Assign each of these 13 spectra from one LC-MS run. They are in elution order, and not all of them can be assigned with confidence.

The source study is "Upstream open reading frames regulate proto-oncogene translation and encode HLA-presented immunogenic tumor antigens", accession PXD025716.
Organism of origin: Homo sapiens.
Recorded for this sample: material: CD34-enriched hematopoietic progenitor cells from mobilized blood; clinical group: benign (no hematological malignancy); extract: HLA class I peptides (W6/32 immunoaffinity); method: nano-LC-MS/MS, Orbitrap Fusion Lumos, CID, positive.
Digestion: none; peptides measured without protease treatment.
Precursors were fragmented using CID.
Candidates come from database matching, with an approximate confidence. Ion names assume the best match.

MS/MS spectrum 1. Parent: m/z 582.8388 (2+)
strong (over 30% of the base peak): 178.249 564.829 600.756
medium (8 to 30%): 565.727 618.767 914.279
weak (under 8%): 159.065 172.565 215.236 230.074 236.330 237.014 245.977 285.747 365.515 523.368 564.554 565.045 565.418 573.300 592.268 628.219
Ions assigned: no ion series assigned
Likeliest peptide: no reliable match

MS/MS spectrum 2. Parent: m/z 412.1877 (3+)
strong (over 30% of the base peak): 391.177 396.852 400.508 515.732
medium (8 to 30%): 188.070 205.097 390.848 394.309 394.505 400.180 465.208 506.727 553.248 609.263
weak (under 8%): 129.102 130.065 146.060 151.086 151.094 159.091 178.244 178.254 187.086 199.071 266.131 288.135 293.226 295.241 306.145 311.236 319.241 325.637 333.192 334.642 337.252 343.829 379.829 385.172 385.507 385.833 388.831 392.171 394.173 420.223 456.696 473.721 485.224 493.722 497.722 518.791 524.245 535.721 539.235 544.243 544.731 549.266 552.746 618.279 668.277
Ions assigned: y1 +W 205.097, y2 +T 306.145, b3 +KGF 333.192, b4 +S 420.223, b5 +E 549.266, b8++ +EHN 465.208, b9++ +T 515.732, y1-H2O 187.086, y2-H2O 288.135, y4-H2O 539.235, y5-H2O 668.277, y5-H2O++ 334.642, b5-H2O++ 266.131, b8-NH3++ 456.696, b9-H2O++ 506.727, imm. W 159.091
Likeliest peptide: KGFSEEHNTW, 0.99
Theoretical neutral mass: 1233.5415 Da | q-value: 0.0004

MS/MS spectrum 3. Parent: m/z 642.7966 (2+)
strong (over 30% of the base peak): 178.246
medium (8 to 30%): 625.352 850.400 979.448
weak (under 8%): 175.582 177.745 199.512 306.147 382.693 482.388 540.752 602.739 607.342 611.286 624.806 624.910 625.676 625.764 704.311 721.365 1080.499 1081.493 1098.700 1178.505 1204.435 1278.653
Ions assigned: y2 +TW 306.147, b6 721.365, b7 +E 850.400, b8 +E 979.448, b9 +T 1080.499, b9++ 540.752, b9 isotope 1081.493
Likeliest peptide: TSRTQFEETW, 0.90
Theoretical neutral mass: 1283.5782 Da | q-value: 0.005

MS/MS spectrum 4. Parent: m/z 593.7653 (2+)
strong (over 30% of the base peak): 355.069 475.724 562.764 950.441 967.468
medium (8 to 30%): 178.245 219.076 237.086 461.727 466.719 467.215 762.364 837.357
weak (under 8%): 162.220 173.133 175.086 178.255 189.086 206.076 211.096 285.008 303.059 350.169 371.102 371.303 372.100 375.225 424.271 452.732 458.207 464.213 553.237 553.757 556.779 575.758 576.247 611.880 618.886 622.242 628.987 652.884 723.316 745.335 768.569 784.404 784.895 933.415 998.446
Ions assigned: no ion series assigned
Likeliest peptide: not identified

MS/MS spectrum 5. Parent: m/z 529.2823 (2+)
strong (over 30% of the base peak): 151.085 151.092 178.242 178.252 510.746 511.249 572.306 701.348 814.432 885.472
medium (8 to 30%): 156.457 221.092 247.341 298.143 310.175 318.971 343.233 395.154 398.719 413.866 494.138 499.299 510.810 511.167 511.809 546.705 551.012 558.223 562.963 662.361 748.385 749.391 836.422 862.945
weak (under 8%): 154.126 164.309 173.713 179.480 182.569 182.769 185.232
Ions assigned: y2 +YK 310.175, y4 +YV 572.306, y5 +E 701.348, y6 +L 814.432, y7 +A 885.472, b7 748.385, y6-H2O++ 398.719
Likeliest peptide: ATALEYVYK, 0.98
Theoretical neutral mass: 1056.5492 Da | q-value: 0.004

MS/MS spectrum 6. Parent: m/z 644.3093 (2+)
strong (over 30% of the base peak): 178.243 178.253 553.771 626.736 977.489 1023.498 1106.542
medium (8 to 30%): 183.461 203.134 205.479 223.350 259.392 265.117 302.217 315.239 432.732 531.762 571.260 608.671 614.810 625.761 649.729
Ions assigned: y9 1023.498, b2 +YT 265.117, b9 977.489, b10 +E 1106.542, b10++ 553.771
Likeliest peptide: YTADGKEVLEY, 0.80; anything else, 0.20

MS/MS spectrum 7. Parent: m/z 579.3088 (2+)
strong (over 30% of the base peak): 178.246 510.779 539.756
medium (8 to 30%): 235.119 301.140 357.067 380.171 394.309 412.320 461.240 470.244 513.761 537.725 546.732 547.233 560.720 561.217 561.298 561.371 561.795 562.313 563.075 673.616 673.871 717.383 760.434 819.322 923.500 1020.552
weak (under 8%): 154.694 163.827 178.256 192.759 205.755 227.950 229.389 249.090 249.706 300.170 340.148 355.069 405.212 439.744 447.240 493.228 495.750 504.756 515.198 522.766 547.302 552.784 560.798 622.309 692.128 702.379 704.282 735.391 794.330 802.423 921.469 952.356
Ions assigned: y3 +WSL 405.212, y6 +NKL 760.434, y7 +Y 923.500, y8 +P 1020.552, y8++ 510.779, b2 +HP 235.119, b7++ 470.244, b8++ +S 513.761, b3-H2O 380.171, b5-H2O 622.309, b6-H2O 735.391, b7-H2O 921.469, b7-H2O++ 461.240, b8-H2O++ 504.756, internal PYNKLW 802.423
Likeliest peptide: HPYNKLWSL, 0.95
Theoretical neutral mass: 1156.6029 Da | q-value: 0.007

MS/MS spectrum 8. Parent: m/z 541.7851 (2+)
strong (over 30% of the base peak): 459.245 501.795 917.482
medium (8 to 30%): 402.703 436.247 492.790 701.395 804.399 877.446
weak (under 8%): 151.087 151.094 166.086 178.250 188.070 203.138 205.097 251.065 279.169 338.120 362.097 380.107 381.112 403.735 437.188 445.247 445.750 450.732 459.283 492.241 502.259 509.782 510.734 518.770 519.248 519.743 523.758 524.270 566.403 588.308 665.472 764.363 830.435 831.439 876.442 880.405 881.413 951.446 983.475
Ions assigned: y1 +F 166.086, y2 +L 279.169, b7 804.399, b7++ 402.703, b8 +L 917.482, b8++ 459.245, b8-NH3++ 450.732
Likeliest peptide: RAVEYNALF, 0.60; anything else, 0.40

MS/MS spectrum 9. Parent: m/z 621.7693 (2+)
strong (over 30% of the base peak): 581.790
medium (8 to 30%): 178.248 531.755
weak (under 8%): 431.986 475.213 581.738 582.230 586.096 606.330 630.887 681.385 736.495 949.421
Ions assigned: no ion series assigned
Likeliest peptide: none found

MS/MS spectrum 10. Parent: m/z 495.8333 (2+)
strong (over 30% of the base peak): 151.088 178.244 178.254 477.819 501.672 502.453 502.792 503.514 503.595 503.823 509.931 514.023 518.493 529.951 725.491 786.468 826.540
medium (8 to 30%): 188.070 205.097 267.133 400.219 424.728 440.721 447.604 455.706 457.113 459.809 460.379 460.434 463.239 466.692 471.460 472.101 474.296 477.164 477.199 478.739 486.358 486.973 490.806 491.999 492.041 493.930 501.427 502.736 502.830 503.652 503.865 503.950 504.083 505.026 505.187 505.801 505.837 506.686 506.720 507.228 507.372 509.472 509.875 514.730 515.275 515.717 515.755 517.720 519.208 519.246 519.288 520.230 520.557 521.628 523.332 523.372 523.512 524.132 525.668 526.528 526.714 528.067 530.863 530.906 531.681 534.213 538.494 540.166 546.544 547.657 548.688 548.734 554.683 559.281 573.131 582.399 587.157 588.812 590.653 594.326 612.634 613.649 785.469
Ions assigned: no ion series assigned
Likeliest peptide: not identified

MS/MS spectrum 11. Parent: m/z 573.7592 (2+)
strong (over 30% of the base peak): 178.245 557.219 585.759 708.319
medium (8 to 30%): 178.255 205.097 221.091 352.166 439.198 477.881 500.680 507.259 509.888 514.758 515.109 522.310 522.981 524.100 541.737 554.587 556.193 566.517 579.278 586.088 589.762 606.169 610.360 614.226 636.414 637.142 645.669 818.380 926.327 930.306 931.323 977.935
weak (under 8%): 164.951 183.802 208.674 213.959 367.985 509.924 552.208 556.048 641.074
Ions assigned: y1 +W 205.097, y2 +F 352.166, y3 +S 439.198, b5 579.278, b6 +E 708.319
Likeliest peptide: SSQYIESFW, 0.85; anything else, 0.15
Theoretical neutral mass: 1145.5029 Da | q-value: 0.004

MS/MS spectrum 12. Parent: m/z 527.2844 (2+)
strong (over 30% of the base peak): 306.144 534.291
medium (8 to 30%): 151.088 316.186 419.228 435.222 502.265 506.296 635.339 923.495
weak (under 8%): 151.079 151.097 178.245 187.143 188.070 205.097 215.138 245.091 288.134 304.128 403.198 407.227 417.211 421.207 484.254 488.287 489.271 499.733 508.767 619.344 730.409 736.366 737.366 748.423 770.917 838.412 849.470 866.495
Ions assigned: y1 +W 205.097, y2 +T 306.144, y3 +I 419.228, y5 +VT 619.344, b4 435.222, b5 +V 534.291, b6 +T 635.339, b7 +I 748.423, b8 +T 849.470, y2-H2O 288.134, y4-H2O 502.265, b3-H2O 304.128, b4-H2O 417.211, b7-H2O 730.409, a4 407.227, a5 506.296, internal TI-CO 187.143, internal TI 215.138, internal TIT 316.186
Likeliest peptide: GTYIVTITW, 0.99
Theoretical neutral mass: 1052.5542 Da | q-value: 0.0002

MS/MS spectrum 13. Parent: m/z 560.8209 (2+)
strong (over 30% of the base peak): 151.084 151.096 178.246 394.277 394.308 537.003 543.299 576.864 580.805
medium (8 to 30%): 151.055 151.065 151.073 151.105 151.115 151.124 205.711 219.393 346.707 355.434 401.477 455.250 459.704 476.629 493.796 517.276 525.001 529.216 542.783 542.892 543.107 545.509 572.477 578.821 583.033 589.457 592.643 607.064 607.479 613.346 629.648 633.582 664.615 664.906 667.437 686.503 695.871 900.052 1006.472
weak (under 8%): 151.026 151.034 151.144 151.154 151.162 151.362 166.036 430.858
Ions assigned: no ion series assigned
Likeliest peptide: none found